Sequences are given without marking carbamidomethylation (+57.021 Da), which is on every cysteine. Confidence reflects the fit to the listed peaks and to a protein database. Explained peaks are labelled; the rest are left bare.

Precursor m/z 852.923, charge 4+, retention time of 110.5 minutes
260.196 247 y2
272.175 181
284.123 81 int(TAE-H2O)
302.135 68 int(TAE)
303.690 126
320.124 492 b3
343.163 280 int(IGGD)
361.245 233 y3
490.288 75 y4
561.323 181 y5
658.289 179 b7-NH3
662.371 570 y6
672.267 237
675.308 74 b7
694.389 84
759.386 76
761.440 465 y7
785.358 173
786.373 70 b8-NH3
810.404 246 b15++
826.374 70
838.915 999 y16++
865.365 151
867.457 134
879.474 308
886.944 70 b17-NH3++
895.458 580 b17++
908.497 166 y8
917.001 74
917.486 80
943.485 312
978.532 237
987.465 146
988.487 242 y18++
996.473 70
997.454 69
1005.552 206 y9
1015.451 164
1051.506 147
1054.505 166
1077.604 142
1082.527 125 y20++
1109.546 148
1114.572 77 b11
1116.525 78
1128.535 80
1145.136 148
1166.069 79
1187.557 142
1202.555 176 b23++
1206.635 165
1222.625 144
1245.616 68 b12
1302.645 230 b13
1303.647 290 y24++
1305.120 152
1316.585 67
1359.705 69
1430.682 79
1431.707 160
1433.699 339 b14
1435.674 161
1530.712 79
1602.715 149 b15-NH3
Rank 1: GFDLGNAKPITMGMWIGGDRDGNPFVTAETLK - very high, 99%
PTMs: none | Calculated monoisotopic mass: 3407.6642 Da | Share of listed intensity explained: 59% | Taxon: Streptococcus mutans | Residues whose order the peaks leave open: G1-D3, L4-A7, P9-T11, G18-N23, L31-K32

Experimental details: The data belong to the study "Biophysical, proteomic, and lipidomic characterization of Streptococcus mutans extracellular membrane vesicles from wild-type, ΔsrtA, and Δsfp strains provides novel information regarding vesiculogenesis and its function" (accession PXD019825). In terms of species, the sample is from Streptococcus mutans serotype C. Experimental condition: material: cytoplasmic membrane; medium: Terleckyj defined medium; genotype: wild type. The sample was digested using trypsin. The data come from Q Exactive HF.